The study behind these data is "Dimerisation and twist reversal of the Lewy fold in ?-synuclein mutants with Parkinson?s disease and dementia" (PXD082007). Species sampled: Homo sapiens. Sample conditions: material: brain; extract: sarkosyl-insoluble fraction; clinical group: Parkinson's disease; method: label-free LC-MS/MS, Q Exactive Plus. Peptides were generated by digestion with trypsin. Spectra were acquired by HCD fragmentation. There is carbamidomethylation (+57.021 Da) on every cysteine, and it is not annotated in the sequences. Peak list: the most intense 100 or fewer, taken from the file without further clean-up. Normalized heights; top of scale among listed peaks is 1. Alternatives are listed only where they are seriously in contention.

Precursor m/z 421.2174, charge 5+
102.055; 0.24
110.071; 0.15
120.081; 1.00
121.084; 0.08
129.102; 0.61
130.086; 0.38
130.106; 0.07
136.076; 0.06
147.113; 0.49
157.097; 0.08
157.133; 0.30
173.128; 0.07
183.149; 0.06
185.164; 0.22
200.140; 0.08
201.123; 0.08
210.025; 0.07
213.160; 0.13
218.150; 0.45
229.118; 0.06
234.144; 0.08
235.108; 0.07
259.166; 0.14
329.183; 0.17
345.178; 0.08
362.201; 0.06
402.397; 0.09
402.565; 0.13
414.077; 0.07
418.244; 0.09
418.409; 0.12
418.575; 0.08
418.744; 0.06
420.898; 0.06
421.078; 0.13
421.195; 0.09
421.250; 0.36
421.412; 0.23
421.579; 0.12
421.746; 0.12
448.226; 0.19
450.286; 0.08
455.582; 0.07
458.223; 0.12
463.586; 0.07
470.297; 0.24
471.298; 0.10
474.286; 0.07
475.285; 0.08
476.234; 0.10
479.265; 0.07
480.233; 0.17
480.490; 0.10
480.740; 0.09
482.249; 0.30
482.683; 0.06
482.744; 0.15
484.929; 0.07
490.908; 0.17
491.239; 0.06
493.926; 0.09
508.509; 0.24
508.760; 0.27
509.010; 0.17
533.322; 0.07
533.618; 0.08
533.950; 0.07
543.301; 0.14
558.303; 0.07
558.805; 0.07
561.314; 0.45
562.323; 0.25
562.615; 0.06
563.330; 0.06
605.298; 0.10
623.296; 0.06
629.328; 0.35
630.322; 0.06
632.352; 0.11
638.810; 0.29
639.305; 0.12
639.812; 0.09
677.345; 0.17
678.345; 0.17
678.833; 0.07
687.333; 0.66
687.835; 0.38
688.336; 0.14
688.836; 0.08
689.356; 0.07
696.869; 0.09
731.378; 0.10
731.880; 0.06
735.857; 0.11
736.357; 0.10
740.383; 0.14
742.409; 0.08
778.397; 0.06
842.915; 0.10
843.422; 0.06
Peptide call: AIRGFSPPHRICSFEEAK
Est. probability: 0.99
Also possible: none
PTMs: only the fixed ones; Chemical formula: C93H144N28O26S; Calculated monoisotopic mass: 2101.0527 Da; Error: -1.0 ppm; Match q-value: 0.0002; Protein match: Serine/threonine-protein phosphatase 2B catalytic subunit beta isoform (PPP3CB, P16298); Residues: 466-483; Observed mass: 2101.051 Da
Fragment matches:
102.055 → E immonium
110.071 → H immonium
120.081 → F immonium
121.084 → F immonium 13C
129.102 → y1-H2O+
130.086 → y1-NH3+
130.106 → y1-H2O+ 13C
147.113 → y1+
157.133 → a2+
200.140 → y2-H2O+
201.123 → y2-NH3+
218.150 → y2+
329.183 → y3-H2O+
448.226 → internal-RGFS
458.223 → y4-H2O+
476.234 → y4+
490.908 → y12+++
491.239 → y12+++ 13C
493.926 → b13+++
605.298 → y5-H2O+
623.296 → y5+
632.352 → b6+
638.810 → y10++
687.333 → y11++
687.835 → y11++ 13C
688.336 → y11++ 13C2
688.836 → y11++ 13C3
696.869 → b12++
731.378 → b13-H2O++
731.880 → b13-H2O++ 13C
735.857 → y12++
736.357 → y12++ 13C
740.383 → b13++
Another precursor seems to contribute: KIEVLDSLQSK (3+), giving y2+ 234.144, y3+ 362.201, b4+ 470.297, y4+ 475.285, y6+ 677.345